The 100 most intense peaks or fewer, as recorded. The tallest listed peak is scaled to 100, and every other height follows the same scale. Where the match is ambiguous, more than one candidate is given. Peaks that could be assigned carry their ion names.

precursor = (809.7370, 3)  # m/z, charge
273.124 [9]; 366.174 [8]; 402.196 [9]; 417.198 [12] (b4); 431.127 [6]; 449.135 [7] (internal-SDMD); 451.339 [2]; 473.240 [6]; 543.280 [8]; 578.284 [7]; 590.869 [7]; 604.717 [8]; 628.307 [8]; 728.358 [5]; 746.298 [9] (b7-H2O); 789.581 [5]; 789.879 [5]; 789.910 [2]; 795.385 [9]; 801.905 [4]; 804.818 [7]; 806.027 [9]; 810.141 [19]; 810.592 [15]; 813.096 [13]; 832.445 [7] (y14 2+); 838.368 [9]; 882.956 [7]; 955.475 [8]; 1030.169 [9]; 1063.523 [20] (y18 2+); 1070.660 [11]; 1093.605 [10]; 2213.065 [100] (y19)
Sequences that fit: {"TISDMDTTLLTNLFENDIDKK": "90%"}
Elemental formula: C104H171N25O39S
Precursor error: +0.2 ppm
Explained intensity: 41%
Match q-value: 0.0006
Stretches of unproven order: T1-I2, M5-T7, T8-K21

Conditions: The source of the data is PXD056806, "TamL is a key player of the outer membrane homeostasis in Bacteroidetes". The sample was prepared from Flavobacterium johnsoniae. Recorded for this sample: medium: CYE medium. Protease: trypsin. The measurements were made on timsTOF Pro.